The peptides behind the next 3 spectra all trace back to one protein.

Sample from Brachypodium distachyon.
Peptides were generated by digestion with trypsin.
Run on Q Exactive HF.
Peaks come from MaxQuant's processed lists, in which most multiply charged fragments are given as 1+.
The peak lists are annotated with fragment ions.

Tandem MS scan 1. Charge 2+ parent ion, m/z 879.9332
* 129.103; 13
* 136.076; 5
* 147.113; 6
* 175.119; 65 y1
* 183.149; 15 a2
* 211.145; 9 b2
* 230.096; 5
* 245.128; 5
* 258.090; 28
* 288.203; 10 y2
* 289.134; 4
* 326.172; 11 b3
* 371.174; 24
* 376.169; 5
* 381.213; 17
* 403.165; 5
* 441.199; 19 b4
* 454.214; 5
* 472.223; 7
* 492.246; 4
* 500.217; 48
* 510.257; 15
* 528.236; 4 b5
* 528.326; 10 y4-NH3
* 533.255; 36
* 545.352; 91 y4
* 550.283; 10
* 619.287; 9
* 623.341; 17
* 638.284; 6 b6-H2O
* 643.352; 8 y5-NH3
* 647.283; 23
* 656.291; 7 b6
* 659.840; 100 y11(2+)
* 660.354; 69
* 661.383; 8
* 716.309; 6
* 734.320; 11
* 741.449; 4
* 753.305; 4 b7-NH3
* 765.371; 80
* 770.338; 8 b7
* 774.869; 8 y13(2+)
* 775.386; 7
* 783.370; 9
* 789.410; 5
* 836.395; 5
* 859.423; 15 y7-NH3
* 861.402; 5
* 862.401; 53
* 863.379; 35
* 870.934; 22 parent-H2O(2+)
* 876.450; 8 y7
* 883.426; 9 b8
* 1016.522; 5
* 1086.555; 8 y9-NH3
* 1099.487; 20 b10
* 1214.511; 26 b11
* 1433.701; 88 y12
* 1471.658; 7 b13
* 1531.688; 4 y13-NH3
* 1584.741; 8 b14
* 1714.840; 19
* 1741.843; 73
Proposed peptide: PLDDSQNITDDTRIR 0.99

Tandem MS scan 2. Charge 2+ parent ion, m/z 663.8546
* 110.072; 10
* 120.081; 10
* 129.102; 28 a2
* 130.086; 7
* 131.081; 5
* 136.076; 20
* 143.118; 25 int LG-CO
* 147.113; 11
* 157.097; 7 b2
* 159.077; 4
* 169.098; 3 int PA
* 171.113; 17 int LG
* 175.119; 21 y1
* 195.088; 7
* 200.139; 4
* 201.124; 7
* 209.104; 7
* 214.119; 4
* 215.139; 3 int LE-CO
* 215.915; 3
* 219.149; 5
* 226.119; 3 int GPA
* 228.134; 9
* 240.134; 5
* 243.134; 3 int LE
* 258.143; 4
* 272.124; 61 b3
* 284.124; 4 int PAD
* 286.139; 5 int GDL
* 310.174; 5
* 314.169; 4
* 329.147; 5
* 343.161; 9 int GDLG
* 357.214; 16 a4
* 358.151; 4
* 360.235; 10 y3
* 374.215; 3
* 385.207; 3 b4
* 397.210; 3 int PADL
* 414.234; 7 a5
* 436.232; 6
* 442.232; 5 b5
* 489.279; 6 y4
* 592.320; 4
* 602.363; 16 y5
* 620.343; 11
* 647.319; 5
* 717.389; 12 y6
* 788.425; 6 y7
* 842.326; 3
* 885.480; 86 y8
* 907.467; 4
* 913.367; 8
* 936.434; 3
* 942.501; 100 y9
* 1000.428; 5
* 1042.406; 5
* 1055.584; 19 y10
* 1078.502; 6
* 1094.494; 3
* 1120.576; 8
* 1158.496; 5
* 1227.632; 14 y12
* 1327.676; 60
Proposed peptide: VGDLGPADLEGKR 0.99

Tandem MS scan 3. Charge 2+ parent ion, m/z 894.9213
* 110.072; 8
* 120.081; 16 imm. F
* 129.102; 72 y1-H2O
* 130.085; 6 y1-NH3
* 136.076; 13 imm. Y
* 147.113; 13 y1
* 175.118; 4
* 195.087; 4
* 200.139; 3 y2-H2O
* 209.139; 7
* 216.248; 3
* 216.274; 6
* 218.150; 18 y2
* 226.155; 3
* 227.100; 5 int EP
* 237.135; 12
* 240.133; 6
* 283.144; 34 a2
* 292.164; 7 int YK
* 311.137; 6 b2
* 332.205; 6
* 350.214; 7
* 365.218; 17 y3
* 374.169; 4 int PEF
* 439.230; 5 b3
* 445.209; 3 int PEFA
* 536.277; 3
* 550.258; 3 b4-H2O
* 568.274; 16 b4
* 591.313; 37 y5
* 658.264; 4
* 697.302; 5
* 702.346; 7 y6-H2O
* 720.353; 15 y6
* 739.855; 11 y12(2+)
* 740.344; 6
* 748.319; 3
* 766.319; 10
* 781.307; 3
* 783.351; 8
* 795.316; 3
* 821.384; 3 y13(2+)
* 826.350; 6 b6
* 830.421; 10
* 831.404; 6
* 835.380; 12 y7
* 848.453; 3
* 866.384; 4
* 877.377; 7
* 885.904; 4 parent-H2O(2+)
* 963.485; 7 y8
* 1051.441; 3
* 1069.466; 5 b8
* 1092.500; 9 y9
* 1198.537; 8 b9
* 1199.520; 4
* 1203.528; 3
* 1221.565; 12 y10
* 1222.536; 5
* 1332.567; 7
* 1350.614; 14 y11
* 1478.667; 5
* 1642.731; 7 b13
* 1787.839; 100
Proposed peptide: FYKEEEKN(deam)EPEFAK 0.99

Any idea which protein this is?
Phosphoglycerate kinase (LOC100831948, I1HI25).

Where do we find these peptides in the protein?
VGDLGPADLEGKR (80-92), PLDDSQNITDDTRIR (102-116), FYKEEEKNEPEFAK (196-209).

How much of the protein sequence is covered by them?
Out of 485 residues, 42; that is 9%.